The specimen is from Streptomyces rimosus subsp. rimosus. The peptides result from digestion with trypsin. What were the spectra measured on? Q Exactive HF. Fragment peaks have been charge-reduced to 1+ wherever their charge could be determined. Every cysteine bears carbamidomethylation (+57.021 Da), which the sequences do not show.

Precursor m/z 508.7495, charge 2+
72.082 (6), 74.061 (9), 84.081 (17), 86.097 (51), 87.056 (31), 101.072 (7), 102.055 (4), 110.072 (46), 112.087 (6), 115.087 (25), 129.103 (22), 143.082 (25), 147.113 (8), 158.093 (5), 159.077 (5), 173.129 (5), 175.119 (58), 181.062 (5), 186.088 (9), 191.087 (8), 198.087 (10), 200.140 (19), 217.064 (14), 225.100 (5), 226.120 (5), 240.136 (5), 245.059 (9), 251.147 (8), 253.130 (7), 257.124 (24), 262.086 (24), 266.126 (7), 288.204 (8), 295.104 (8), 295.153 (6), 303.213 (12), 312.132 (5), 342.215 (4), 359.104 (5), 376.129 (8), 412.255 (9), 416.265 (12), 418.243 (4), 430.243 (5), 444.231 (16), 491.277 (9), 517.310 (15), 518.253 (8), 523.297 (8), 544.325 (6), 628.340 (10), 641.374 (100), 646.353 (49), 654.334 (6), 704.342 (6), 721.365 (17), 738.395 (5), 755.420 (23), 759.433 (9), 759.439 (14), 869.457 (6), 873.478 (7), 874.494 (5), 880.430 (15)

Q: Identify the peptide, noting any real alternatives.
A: M(+15.99)NNPQQLR [firm, 99%]

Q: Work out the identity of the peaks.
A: immonium L/I = 86.097, immonium N = 87.056, immonium Q = 101.072, immonium R-NH3 = 112.087, y1-NH3 = 158.093, y1 = 175.119, b2-CH4SO = 198.087, b2-NH3 = 245.059, b2 = 262.086, y2 = 288.204, b3-CH4SO = 312.132, b3-NH3 = 359.104, b3 = 376.129, y3 = 416.265, y4 = 544.325, y5 = 641.374, y6-NH3 = 738.395, y6 = 755.420, y7 = 869.457

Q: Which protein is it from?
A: Glycine cleavage system H protein (gcvH1, A0ABY3YYD9), residues 1 to 8.

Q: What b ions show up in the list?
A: b2 and b3.

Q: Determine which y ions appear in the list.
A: y1, y2, y3, y4, y5, y6 and y7.

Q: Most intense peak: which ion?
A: The ion y5 accounts for m/z 641.374: the last 5 residues (PQQLR), charge 1+.